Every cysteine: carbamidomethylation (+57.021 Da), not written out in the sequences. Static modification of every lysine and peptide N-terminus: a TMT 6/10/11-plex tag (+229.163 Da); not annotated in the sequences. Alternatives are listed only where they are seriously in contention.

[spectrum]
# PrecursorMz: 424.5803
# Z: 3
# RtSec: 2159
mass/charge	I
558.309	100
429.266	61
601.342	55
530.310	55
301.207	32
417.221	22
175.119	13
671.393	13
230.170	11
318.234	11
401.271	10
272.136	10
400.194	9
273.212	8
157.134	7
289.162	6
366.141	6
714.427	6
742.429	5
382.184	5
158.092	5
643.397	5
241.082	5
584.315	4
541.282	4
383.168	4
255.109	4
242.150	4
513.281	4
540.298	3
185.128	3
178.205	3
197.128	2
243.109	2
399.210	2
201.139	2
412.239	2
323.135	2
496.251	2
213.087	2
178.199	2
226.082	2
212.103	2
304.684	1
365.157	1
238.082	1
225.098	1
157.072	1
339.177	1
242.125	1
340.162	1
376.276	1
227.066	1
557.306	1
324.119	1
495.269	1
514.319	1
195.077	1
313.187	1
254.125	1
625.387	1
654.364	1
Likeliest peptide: AQEIALQNR - very high
Modified residues: only the fixed ones; Formula: C51[13C]4H95N16[15N]O17; Calculated monoisotopic mass: 1270.7196 Da; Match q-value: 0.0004; Protein match: Methylcrotonoyl-CoA carboxylase beta chain, mitochondrial (Mccc2, Q3ULD5); Residues whose order the peaks leave open: none
Matched peaks: [(157.13, "IA-CO internal"), (158.09, "y1-NH3"), (175.12, "y1"), (185.13, "IA internal"), (230.17, "whole tag"), (242.15, "LQ internal"), (243.11, "QN internal"), (272.14, "y2-NH3"), (273.21, "a1"), (289.16, "y2"), (301.21, "b1"), (313.19, "ALQ internal"), (399.21, "y3-H2O"), (400.19, "y3-NH3"), (401.27, "a2"), (412.24, "b2-NH3"), (417.22, "y3"), (429.27, "b2"), (513.28, "y4-NH3"), (540.30, "b3-H2O"), (541.28, "b3-NH3"), (558.31, "b3"), (584.32, "y5-NH3"), (601.34, "y5"), (643.40, "a4"), (654.36, "b4-NH3"), (671.39, "b4"), (714.43, "y6"), (742.43, "b5")]

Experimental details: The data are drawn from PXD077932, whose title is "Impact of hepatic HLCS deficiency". organism=Mus musculus. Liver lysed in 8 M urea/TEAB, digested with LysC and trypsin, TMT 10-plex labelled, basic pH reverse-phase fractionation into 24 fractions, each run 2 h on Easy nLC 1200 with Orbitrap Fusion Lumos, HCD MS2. Experimental condition: run type: fraction series; material: liver; genotype: Hlcs floxed; time: 24 h fasted; tmt mix: eGFP-injected control and iCre-injected Hlcs liver knockout; fraction: 19. Proteins were subjected to digestion with trypsin. Which instrument and fragmentation? Orbitrap Fusion Lumos and HCD.